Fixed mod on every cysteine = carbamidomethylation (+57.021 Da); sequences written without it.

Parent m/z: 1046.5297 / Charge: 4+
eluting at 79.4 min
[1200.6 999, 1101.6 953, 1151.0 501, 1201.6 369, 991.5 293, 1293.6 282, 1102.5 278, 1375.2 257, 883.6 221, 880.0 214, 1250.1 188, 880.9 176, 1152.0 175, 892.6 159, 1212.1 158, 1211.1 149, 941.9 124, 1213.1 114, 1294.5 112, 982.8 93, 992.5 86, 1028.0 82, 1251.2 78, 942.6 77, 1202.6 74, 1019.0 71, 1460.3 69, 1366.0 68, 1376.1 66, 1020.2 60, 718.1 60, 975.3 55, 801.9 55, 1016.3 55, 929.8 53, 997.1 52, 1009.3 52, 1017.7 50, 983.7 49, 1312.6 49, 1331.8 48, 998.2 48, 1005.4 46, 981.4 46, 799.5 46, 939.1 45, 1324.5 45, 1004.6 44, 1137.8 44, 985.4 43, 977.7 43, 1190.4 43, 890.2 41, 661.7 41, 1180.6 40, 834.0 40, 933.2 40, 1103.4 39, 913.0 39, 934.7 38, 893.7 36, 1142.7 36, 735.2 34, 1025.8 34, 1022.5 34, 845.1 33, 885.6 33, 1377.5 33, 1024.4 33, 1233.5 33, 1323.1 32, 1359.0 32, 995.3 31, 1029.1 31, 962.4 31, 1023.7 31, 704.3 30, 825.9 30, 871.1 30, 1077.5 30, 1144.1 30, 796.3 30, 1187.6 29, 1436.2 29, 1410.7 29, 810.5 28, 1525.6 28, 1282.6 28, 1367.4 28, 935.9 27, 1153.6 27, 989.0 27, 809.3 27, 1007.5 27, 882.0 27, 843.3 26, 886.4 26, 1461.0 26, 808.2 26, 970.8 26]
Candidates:
- VILKEPDLQDLGIYSVVVPDADEDTSASHTLTEEELNK | 0.90
Modified residues: none
Mass error: +3.7 ppm
Share of listed intensity explained: 41%
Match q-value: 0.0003
Observed mass: 4182.090 Da
Residues the ladder does not order: V1-I13, P19-K38
Assigned peaks:
892.6 b16++
941.9 b17++
991.5 b18++
1101.6 y20++
1151.0 y21++
1200.6 y22++
1250.1 y23++
1293.6 y24++
1375.2 y25++

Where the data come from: Proteolysis was carried out with trypsin. Note that fragmentation was by CID. Fragment tolerance: 0.5 m/z.